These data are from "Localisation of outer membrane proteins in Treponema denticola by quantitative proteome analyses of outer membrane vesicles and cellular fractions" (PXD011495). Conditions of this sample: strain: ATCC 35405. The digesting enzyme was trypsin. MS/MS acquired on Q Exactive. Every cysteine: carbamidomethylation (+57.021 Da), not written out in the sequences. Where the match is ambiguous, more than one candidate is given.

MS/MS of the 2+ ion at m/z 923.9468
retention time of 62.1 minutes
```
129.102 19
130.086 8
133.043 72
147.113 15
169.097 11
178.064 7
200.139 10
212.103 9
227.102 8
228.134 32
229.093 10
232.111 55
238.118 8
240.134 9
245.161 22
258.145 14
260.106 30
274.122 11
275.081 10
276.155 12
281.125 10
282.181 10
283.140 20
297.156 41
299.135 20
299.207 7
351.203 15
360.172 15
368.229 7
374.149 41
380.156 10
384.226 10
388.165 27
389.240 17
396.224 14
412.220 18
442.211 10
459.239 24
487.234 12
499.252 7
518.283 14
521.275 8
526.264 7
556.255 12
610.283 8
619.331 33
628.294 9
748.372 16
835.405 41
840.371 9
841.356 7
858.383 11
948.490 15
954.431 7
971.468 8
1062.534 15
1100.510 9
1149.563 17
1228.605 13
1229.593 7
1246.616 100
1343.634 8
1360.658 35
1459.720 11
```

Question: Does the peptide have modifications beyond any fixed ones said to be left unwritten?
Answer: None to report.

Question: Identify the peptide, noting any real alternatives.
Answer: GGICVNPSNLSETELEK [very strong]

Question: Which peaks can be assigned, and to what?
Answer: y1 at 147.113, y2 at 276.155, y3 at 389.240, y4 at 518.283, y5 at 619.331, y6 at 748.372, y7 at 835.405, y8 at 948.490, y9 at 1062.534, y10 at 1149.563, y11 at 1246.616, y12 at 1360.658, y13 at 1459.720, b3 at 228.134, b4 at 388.165, b5 at 487.234, y1-H2O at 129.102, y1-NH3 at 130.086, y2-H2O at 258.145, y11-H2O at 1228.605, y11-NH3 at 1229.593, y12-NH3 at 1343.634, a3 at 200.139, a4 at 360.172, a5 at 459.239, internal NP at 212.103, internal CV-CO at 232.111, internal CV at 260.106, internal IC at 274.122, internal NPS-H2O at 281.125, internal NPS at 299.135, internal CVN at 374.149, internal PSNL at 412.220, internal PSNLS at 499.252, internal PSNLSE at 628.294, immonium C(cam) at 133.043